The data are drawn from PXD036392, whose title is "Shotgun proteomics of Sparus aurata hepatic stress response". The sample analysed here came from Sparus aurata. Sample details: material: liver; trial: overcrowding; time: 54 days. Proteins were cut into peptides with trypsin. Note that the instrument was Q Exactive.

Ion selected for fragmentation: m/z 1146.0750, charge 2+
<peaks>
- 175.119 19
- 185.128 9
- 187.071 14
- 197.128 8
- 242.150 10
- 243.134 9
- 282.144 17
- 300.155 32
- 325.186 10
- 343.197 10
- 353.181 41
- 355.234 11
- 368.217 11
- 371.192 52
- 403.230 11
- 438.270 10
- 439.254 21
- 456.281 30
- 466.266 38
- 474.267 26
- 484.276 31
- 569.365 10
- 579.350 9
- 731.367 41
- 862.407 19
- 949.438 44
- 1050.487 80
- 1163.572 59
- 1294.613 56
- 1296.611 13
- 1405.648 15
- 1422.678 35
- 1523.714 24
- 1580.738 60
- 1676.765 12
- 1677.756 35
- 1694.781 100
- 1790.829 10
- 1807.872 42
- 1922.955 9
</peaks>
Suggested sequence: EGLALINGTQMITSMGAEAVER (99%)
Elemental formula: C95H163N27O34S2
Calculated mass: 2290.1297 Da
Matched intensity: 91%
Bond coverage: 17 of 21
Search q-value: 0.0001
Protein: Histidine ammonia-lyase (HAL, A0A671U271)
Measured neutral mass: 2290.135 Da
Identified fragments:
1694.78 → y16
1050.49 → y10
1580.74 → y15
1163.57 → y11
1294.61 → y12
371.19 → b4
949.44 → y9
1807.87 → y17
731.37 → y7
353.18 → b4-H2O
466.27 → b5-H2O
1422.68 → y13
1677.76 → y16-NH3
300.16 → b3
484.28 → b5
456.28 → a5
474.27 → y4
1523.71 → y14
175.12 → y1
862.41 → y8
282.14 → b3-H2O
1405.65 → y13-NH3
187.07 → b2
1676.77 → y16-H2O
355.23 → int. GLAL
403.23 → y3
242.15 → int. GLA
1790.83 → y17-NH3
343.20 → a4
185.13 → int. LA
579.35 → b6-H2O